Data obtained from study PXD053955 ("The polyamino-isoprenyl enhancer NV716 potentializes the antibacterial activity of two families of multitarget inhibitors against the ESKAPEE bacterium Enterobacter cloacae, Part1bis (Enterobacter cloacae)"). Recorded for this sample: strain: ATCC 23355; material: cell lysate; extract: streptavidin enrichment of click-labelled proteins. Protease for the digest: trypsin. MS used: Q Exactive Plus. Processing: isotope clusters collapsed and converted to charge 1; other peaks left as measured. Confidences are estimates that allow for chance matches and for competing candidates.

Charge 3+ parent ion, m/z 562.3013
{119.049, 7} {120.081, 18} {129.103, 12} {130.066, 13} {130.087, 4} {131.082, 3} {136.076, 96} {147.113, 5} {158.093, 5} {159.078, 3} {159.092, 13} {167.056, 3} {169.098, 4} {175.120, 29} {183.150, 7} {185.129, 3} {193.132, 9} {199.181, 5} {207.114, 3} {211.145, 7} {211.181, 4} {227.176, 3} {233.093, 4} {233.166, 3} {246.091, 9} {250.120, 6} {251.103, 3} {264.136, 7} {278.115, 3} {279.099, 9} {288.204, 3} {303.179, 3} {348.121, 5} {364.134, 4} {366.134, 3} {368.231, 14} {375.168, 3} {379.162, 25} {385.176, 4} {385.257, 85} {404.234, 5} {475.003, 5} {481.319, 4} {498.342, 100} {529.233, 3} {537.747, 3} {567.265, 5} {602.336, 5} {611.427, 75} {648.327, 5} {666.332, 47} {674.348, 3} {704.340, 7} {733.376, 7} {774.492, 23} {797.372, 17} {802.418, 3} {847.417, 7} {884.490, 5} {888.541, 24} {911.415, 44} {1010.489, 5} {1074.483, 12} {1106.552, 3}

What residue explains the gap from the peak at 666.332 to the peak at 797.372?
The interval measures 131.040 and matches methionine (M), residue mass 131.040.

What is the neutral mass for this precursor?
1683.882 Da [(m/z − 1.00728) × 3].

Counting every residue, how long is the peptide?
14 residues in total.

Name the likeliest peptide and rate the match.
KGM(+15.99)FSVMNYLLPLR
Certainty: almost certain, 99%

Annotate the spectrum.
- y1, 175.120
- y2, 288.204
- y3, 385.257
- y3^2+, 193.132
- y4, 498.342
- y5, 611.427
- y6, 774.492
- y7, 888.541
- b5, 567.265
- b6, 666.332
- b7, 797.372
- b8, 911.415
- b9, 1074.483
- b9^2+, 537.747
- y1-17, 158.093
- y3-17, 368.231
- y4-17, 481.319
- b2-17, 169.098
- b6-64, 602.336
- b6-18, 648.327
- b7-64, 733.376
- b8-64, 847.417
- b9-17^2+, 529.233
- internal-LP-28, 183.150
- internal-LL-28, 199.181
- internal-LP, 211.145
- internal-LL, 227.176
- internal-MN, 246.091
- internal-NY-28, 250.120
- internal-NY, 278.115
- imm. F, 120.081
- imm. Y, 136.076

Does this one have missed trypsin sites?
1: after K1.